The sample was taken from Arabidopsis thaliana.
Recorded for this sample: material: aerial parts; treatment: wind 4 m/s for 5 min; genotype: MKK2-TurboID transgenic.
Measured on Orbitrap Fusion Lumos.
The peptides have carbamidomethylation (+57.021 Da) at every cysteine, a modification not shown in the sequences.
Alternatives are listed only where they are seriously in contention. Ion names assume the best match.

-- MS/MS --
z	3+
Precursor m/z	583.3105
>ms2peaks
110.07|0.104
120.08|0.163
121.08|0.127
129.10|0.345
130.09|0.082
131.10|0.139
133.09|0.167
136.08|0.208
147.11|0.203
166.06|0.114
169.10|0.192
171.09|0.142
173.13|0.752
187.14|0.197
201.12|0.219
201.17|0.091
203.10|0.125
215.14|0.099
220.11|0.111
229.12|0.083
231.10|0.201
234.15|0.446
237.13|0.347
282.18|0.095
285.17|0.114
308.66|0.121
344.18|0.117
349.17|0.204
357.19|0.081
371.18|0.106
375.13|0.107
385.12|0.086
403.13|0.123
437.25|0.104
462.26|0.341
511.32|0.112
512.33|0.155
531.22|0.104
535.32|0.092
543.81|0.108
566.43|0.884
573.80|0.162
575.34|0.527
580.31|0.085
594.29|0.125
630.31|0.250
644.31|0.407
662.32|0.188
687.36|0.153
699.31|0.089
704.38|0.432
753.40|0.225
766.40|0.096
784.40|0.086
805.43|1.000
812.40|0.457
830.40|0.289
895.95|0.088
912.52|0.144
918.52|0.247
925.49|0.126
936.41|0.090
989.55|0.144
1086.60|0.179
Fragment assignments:
805.43: y7
575.34: y5
812.40: b8-H2O
234.15: y2
704.38: y6
644.31: b6-H2O
129.10: y1-H2O
462.26: y4
830.40: b8
918.52: y8
201.12: LD-CO internal
349.17: y3
147.11: y1
231.10: TE internal
187.14: IT-CO internal
169.10: PA internal
662.32: b6
1086.60: y10
687.36: y6-NH3
989.55: y9
925.49: b9-H2O
203.10: TE-CO internal
403.13: b4-H2O
344.18: y6-NH3++
543.81: y10++
371.18: b7-H2O++
531.22: b5-H2O
215.14: IT internal
766.40: b8-CH4SO
282.18: IPA internal
229.12: LD internal
130.09: y1-NH3
Proposed peptide: EGSM[Oxidation]KIPAITEILDSK, probability 99%
PTMs: oxidation on M4
Calculated monoisotopic mass: 1746.9074 Da
Precursor mass error: +1.3 ppm
Bond coverage: 10 of 15